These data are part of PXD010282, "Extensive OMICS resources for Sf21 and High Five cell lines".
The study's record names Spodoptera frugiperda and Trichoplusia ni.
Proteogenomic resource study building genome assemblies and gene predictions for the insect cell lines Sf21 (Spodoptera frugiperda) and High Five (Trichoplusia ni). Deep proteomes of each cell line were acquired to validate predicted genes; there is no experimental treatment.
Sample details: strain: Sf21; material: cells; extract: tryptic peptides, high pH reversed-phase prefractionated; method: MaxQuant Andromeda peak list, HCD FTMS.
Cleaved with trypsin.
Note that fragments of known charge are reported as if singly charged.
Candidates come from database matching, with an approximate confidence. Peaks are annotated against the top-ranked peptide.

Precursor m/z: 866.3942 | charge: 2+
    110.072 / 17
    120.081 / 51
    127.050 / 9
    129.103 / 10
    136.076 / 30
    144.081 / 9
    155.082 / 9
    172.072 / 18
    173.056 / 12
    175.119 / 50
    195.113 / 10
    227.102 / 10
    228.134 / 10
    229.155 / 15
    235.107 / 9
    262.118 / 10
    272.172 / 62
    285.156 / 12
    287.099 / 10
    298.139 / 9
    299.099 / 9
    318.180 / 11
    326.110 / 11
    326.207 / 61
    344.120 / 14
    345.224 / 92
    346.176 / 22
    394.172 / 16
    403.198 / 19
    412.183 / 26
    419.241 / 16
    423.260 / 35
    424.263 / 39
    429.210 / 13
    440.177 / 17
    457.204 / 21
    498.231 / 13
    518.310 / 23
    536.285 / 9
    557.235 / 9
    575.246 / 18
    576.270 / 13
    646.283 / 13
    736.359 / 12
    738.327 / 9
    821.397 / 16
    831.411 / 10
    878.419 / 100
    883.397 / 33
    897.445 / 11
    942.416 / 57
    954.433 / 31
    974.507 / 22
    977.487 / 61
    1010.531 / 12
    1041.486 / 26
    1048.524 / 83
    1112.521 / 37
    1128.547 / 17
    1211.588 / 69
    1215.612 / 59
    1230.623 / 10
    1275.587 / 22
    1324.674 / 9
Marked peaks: 175.119 y1 +R; 345.224 y3 +GI; 738.327 y6 +M[+15.9949]MD; 942.416 y8 +GF; 1041.486 y9 +V; 1112.521 y10 +A; 1275.587 y11 +Y; 173.056 b2 +GD; 344.120 b4 +GN; 457.204 b5 +L; 821.397 y7-CH4SO; 878.419 y8-CH4SO; 977.487 y9-CH4SO; 1048.524 y10-CH4SO; 1211.588 y11-CH4SO; 1324.674 y12-CH4SO; 326.110 b4-H2O; 440.177 b5-NH3; 429.210 a5; 228.134 int AVG; 285.156 int GNL; 287.099 int DGN; 120.081 imm F; 136.076 imm Y
Best candidate: GDGNLYAVGFM[+15.9949]MDGIR
Match probability: 55%
Lower-ranked matches: GDGNLYAVGFMM[+15.9949]DGIR [40%]
Precursor neutral mass: 1730.774 Da